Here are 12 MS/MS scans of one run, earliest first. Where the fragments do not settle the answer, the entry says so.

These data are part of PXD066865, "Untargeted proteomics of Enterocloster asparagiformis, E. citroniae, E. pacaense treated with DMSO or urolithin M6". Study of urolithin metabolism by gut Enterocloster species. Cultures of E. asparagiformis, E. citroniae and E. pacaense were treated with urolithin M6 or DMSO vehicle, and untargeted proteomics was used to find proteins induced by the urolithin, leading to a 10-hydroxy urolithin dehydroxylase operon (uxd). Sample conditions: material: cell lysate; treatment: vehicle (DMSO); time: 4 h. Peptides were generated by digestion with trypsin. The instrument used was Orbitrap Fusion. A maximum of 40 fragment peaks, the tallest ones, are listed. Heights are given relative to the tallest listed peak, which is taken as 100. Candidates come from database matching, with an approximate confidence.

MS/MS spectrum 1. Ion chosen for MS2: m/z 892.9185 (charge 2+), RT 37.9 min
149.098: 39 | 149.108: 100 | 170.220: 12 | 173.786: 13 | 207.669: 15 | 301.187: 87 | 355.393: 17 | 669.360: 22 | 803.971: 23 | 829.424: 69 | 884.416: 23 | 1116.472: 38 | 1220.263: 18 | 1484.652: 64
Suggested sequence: EARETEEAAEPAAEPGK (possible, 60%)
Matched peaks: y3 at 301.187 | y7 at 669.360 | prec-NH3 2+ at 884.416 | b10 at 1116.472 | b14 at 1484.652

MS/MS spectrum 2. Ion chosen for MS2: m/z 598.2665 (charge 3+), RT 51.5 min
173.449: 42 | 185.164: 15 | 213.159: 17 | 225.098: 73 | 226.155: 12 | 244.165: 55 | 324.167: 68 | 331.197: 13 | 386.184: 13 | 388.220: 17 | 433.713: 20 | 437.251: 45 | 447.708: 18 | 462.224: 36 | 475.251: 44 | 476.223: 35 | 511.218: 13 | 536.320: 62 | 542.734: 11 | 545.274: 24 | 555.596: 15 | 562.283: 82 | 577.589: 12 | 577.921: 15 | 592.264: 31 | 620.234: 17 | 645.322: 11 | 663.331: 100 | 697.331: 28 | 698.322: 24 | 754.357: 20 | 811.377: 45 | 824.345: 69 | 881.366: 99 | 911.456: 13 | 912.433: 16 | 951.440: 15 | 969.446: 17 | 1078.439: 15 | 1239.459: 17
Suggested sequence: SHVLVC[+58.0055]GGTGC[+58.0055]TSSGSPK (probable, 90%)
Matched peaks: VL-CO internal at 185.164 | VL internal at 213.159 | b2 at 225.098 | y2-H2O at 226.155 | y2 at 244.165 | b3 at 324.167 | y3 at 331.197 | y4 at 388.220 | b4 at 437.251 | b9-H2O 2+ at 447.708 | y5 at 475.251 | b10-H2O 2+ at 476.223 | y11-H2O 2+ at 511.218 | b5 at 536.320 | y6 at 562.283 | prec-H2O 3+ at 592.264 | y13-H2O 2+ at 620.234 | y7-H2O at 645.322 | y7 at 663.331 | b6 at 697.331 | b7 at 754.357 | b8 at 811.377 | y8 at 824.345 | y9 at 881.366 | b9 at 912.433 | b10-H2O at 951.440 | b10 at 969.446 | y12-H2O at 1078.439 | y13-H2O at 1239.459

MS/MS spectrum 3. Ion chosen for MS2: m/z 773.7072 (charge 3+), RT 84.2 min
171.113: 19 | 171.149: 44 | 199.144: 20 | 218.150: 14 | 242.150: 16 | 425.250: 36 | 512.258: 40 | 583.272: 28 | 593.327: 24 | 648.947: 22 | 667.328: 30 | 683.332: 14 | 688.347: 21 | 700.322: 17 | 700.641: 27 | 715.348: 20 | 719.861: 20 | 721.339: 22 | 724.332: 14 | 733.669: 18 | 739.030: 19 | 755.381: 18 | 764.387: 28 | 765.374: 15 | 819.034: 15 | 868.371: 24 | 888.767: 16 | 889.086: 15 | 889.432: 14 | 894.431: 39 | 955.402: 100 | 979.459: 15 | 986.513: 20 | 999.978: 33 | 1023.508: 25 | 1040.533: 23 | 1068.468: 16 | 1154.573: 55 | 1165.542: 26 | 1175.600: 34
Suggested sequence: VIRQELGEDNPLSDADEYQK (probable, 90%)
Explained intensity: 33%
Backbone bonds with an ion: 5 of 19
Matched peaks: b9-NH3 2+ at 512.258 | y10 2+ at 583.272 | y7 at 868.371 | y8 at 955.402 | b9-NH3 at 1023.508 | b9 at 1040.533 | y9 at 1068.468 | b10 at 1154.573 | y10 at 1165.542

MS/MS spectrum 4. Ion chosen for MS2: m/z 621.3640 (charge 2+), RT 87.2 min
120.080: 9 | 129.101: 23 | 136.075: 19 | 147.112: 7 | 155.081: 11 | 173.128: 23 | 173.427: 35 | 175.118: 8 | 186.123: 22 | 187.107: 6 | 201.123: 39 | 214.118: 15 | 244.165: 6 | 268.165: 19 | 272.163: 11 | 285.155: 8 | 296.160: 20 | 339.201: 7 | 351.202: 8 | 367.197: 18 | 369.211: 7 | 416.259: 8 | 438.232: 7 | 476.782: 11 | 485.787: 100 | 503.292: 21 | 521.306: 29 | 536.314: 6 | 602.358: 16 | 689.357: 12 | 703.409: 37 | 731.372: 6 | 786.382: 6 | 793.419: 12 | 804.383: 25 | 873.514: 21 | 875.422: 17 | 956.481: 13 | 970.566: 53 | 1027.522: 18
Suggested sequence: SLAPGLTVSAVAR (confident, 99%)
Explained intensity: 60%
Backbone bonds with an ion: 8 of 12
Matched peaks: PG internal at 155.081 | a2 at 173.128 | y1 at 175.118 | VS internal at 187.107 | b2 at 201.123 | a3 at 244.165 | PGL internal at 268.165 | b3 at 272.163 | LAPG internal at 339.201 | b4-H2O at 351.202 | b4 at 369.211 | y4 at 416.259 | y10-H2O 2+ at 476.782 | y10 2+ at 485.787 | y5 at 503.292 | y11 2+ at 521.306 | y6 at 602.358 | y7 at 703.409 | y9 at 873.514 | y10 at 970.566

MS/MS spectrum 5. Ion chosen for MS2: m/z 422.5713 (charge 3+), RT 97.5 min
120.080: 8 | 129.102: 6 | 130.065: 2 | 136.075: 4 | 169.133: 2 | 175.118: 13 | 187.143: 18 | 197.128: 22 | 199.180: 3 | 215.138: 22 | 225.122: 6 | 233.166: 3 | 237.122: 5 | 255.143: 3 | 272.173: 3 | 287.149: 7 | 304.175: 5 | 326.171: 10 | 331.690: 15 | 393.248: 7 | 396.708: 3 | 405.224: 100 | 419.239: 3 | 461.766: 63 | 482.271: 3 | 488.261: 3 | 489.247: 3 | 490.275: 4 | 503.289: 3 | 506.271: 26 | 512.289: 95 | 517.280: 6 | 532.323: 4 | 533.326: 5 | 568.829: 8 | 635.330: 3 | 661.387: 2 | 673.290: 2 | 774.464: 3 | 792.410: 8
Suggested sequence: ELTLFRPSFR (confident, 99%)
Explained intensity: 76%
Backbone bonds with an ion: 7 of 9
Matched peaks: imm(F) at 120.080 | y1 at 175.118 | a2 at 215.138 | b2-H2O at 225.122 | y2-H2O at 304.175 | b3-H2O at 326.171 | y5 2+ at 331.690 | y6-NH3 2+ at 396.708 | y6 2+ at 405.224 | y7 2+ at 461.766 | y4-H2O at 488.261 | y4-NH3 at 489.247 | y8-H2O 2+ at 503.289 | y4 at 506.271 | y8 2+ at 512.289 | y9 2+ at 568.829 | y6-NH3 at 792.410

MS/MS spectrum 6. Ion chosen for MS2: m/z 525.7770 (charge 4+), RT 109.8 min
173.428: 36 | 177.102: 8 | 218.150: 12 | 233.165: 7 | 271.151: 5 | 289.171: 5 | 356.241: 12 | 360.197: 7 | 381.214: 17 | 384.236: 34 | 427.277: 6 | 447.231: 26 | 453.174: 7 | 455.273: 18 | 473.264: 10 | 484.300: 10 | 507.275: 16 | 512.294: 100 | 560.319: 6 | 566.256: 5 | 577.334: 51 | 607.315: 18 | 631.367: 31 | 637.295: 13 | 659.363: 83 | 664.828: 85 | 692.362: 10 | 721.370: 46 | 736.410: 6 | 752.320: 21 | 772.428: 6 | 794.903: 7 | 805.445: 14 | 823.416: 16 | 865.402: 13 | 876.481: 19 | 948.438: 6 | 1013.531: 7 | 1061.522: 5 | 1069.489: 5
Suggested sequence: RGGIAGFIDAEHALDPVYAK (confident, 99%)
Explained intensity: 77%
Backbone bonds with an ion: 14 of 19
Matched peaks: y2 at 218.150 | b3 at 271.151 | y5 2+ at 289.171 | a4 at 356.241 | y3 at 381.214 | b4 at 384.236 | a5 at 427.277 | DAEH internal at 453.174 | b5 at 455.273 | a6 at 484.300 | y9 2+ at 507.275 | b6 at 512.294 | y5 at 577.334 | y11 2+ at 607.315 | a7 at 631.367 | b7 at 659.363 | y12 2+ at 664.828 | y6 at 692.362 | y13 2+ at 721.370 | y14 2+ at 794.903 | y7 at 805.445 | y15 2+ at 823.416 | y8 at 876.481

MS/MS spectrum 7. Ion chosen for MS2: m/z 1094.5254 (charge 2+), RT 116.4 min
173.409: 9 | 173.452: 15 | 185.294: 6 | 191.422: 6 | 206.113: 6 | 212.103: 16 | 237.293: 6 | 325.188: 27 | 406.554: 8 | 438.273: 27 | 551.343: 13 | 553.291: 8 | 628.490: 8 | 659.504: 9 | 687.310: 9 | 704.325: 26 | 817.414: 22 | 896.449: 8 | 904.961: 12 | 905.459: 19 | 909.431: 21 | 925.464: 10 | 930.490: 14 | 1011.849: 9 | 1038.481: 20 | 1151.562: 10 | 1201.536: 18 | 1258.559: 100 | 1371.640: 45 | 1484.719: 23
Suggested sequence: TYDPNLLIGYEGADDAAVYK (probable, 90%)
Explained intensity: 75%
Backbone bonds with an ion: 7 of 19
Matched peaks: PN internal at 212.103 | PNL internal at 325.188 | PNLL internal at 438.273 | b6 at 704.325 | b7 at 817.414 | y17-NH3 2+ at 896.449 | y17 2+ at 904.961 | y17 2+ M+1 at 905.459 | y9 at 909.431 | b8 at 930.490 | y10 at 1038.481 | y11 at 1201.536 | y12 at 1258.559 | y13 at 1371.640 | y14 at 1484.719

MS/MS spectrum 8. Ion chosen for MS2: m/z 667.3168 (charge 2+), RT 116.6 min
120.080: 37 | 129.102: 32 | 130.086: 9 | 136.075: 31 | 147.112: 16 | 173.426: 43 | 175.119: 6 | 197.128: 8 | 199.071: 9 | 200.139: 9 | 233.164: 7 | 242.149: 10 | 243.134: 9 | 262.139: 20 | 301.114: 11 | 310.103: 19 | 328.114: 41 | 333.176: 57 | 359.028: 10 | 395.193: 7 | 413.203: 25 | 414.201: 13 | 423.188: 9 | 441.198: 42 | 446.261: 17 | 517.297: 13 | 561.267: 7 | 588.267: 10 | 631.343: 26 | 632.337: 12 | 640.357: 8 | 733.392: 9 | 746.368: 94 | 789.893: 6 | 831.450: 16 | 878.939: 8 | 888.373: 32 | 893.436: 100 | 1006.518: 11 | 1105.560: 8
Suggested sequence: [-17.0265]-QSELFDNAIADK (confident, 99%)
Explained intensity: 76%
Backbone bonds with an ion: 10 of 11
Matched peaks: imm(F) at 120.080 | y1-H2O at 129.102 | y1-NH3 at 130.086 | y1 at 147.112 | b2 at 199.071 | EL internal at 243.134 | y2 at 262.139 | DNA internal at 301.114 | b3-H2O at 310.103 | b3 at 328.114 | y3 at 333.176 | a4 at 413.203 | DNAI internal at 414.201 | b4-H2O at 423.188 | b4 at 441.198 | y4 at 446.261 | y5 at 517.297 | b5 at 588.267 | y6 at 631.343 | y7 at 746.368 | b8 at 888.373 | y8 at 893.436 | y9 at 1006.518

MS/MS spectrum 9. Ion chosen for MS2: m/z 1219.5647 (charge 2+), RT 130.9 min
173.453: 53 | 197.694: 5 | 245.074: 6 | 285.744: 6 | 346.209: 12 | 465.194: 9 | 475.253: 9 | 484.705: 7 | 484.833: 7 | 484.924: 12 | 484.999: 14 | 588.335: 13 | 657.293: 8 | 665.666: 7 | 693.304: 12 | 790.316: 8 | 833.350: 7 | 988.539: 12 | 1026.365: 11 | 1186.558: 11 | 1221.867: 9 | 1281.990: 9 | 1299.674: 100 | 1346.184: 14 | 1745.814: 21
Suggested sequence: TTFDEVGC[+58.0055]DIPVDEASLLEAGAK (probable, 90%)
Matched peaks: DE internal at 245.074 | y4 at 346.209 | b4 at 465.194 | y5 at 475.253 | y6 at 588.335 | b6 at 693.304 | y10 at 988.539 | b9 at 1026.365 | y13 at 1299.674 | y17 at 1745.814

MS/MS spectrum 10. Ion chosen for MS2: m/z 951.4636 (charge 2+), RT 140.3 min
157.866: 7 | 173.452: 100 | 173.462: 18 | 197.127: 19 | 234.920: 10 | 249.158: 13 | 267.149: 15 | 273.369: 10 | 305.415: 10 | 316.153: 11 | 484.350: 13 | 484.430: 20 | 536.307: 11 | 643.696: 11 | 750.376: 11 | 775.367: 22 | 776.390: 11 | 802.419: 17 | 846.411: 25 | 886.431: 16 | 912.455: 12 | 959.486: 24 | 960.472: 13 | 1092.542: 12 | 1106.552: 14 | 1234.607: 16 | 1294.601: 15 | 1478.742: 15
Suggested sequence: FFEPFQFIAGDGGSINR (probable, 90%)
Explained intensity: 27%
Backbone bonds with an ion: 6 of 16
Matched peaks: a2 at 267.149 | y8 at 775.367 | y9 at 846.411 | y10 at 959.486 | y11 at 1106.552 | y12 at 1234.607 | y14 at 1478.742

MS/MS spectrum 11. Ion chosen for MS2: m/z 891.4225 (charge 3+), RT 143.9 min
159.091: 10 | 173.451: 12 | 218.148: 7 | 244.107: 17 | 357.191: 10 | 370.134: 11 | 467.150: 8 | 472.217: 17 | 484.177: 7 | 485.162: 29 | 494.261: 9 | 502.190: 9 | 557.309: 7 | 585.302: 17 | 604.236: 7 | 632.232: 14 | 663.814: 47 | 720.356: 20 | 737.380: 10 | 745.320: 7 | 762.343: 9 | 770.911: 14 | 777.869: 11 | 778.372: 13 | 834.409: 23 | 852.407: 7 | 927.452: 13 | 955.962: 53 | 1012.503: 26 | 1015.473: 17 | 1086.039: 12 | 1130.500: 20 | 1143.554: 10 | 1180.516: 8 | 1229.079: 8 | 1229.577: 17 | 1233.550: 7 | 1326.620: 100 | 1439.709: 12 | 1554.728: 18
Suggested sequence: SGAGNDFLGWIDLPVDYDKDEFAK (confident, 99%)
Explained intensity: 89%
Backbone bonds with an ion: 17 of 23
Matched peaks: imm(W) at 159.091 | y2 at 218.148 | GW internal at 244.107 | LGW internal at 357.191 | b5-NH3 at 370.134 | GWID internal at 472.217 | b6-H2O at 484.177 | b6-NH3 at 485.162 | y4 at 494.261 | b6 at 502.190 | b7-NH3 at 632.232 | y11 2+ at 663.814 | y12 2+ at 720.356 | y6 at 737.380 | b8-NH3 at 745.320 | b8 at 762.343 | y13 2+ at 777.869 | y13 2+ M+1 at 778.372 | y14 2+ at 834.409 | y7 at 852.407 | y15 2+ at 927.452 | y16 2+ at 955.962 | y17 2+ at 1012.503 | y8 at 1015.473 | y18 2+ at 1086.039 | y9 at 1130.500 | y19 2+ at 1143.554 | y21 2+ at 1229.079 | y10 at 1229.577 | b12 at 1233.550 | y11 at 1326.620 | y12 at 1439.709 | y13 at 1554.728

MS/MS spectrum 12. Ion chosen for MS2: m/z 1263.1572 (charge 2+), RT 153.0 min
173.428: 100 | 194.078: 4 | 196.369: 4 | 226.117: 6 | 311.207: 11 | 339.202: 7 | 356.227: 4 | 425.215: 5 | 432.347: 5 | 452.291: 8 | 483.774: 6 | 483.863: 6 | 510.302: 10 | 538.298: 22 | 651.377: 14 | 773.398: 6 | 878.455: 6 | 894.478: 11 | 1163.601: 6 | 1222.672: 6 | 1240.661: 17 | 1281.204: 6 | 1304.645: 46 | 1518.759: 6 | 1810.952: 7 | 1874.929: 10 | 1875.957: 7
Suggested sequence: AGAPAGIIGWIDVPSLELTNEVM[+15.9949]R (probable, 90%)
Explained intensity: 43%
Backbone bonds with an ion: 8 of 23
Matched peaks: GAP internal at 226.117 | PAGI internal at 339.202 | b6 at 425.215 | a7 at 510.302 | b7 at 538.298 | b8 at 651.377 | y7 at 878.455 | b10 at 894.478 | y21 2+ at 1163.601 | y11 at 1304.645 | y13 at 1518.759 | y16 at 1874.929